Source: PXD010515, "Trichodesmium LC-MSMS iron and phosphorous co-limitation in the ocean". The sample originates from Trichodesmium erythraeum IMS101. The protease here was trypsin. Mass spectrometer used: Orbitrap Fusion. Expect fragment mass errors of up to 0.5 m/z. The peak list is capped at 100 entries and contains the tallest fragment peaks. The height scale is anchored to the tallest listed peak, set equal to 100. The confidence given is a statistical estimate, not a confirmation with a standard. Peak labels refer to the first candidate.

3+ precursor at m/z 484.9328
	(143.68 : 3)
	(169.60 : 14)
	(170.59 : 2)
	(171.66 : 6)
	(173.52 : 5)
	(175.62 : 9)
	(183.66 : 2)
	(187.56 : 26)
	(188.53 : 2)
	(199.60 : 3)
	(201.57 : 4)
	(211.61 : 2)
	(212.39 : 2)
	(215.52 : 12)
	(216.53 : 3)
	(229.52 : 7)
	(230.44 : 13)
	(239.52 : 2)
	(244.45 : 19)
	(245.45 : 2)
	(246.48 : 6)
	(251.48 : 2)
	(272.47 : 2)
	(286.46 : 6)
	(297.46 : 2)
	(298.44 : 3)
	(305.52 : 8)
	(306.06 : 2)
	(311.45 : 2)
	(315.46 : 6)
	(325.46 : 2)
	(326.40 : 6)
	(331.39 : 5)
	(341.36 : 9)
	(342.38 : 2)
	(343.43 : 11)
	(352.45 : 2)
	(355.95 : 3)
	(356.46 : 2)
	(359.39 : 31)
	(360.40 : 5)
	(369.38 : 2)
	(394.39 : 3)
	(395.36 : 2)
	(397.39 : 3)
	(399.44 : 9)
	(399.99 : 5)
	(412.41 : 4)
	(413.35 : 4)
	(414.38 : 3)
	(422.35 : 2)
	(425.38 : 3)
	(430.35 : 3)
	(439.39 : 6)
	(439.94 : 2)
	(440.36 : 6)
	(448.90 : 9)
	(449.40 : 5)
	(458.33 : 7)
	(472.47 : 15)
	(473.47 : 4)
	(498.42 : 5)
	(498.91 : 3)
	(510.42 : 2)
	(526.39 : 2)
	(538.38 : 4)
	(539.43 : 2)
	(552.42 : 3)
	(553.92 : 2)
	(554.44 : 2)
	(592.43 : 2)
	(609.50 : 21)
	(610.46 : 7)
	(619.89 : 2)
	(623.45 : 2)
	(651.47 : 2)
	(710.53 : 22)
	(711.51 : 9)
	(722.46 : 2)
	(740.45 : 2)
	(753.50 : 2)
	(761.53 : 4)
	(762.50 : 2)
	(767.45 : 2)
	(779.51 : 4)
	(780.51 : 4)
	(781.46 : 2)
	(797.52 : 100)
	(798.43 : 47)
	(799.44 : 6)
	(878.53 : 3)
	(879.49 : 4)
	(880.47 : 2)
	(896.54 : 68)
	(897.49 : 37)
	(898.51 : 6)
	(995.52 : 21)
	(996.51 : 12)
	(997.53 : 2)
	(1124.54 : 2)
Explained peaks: 305.52 [y5++] | 341.36 [y3-H2O] | 359.39 [y3] | 360.40 [y3 isotope] | 399.44 [y7++] | 430.35 [a5] | 448.90 [y8++] | 458.33 [b5] | 472.47 [y4] | 473.47 [y4 isotope] | 498.42 [y9++] | 609.50 [y5] | 610.46 [y5 isotope] | 710.53 [y6] | 711.51 [y6 isotope] | 797.52 [y7] | 798.43 [y7 isotope] | 896.54 [y8] | 897.49 [y8 isotope]
Candidate sequences:
* VDGGEVVSTHIIAR | 0.99
Modified residues: none
Error: +2.3 ppm
Explained intensity: 54%
From protein: Carboxysome shell protein CcmK (ccmK, Q10XY0)
Protein positions: 67-80
Taxon: Trichodesmium erythraeum
Neutral mass: 1451.777 Da